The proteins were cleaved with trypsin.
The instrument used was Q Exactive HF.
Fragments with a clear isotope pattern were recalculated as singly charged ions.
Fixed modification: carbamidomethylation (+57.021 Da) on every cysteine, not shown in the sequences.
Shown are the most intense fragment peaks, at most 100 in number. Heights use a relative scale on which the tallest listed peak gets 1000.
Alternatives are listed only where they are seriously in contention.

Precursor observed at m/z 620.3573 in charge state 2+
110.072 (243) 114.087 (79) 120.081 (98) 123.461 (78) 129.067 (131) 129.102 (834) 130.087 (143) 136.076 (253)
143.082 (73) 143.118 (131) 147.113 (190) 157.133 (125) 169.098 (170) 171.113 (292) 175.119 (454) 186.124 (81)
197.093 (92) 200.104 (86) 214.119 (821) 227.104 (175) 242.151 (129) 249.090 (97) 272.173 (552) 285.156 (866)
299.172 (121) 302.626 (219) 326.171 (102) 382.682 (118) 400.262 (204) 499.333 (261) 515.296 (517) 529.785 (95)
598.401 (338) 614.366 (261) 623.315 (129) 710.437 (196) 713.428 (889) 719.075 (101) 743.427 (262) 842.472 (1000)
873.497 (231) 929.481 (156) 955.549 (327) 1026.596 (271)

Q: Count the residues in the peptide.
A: The peptide has 11 residues.

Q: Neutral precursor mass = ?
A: (m/z − 1.00728) × 2 = 1238.700 Da.

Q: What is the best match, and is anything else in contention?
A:
* VNALEN(deam)VVKPR, probability 0.99

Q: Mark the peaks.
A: 842.472 -> y7, 713.428 -> y6, 285.156 -> b3, 214.119 -> b2, 272.173 -> y2, 175.119 -> y1, 598.401 -> y5, 955.549 -> y8, 1026.596 -> y9, 499.333 -> y4, 400.262 -> y3, 299.172 -> internal NAL, 197.093 -> b2-NH3, 186.124 -> a2

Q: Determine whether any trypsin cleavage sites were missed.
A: None.

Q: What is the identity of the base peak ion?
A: The signal at m/z 842.472 corresponds to y7, namely the last 7 residues (ENVVKPR), charge 1+.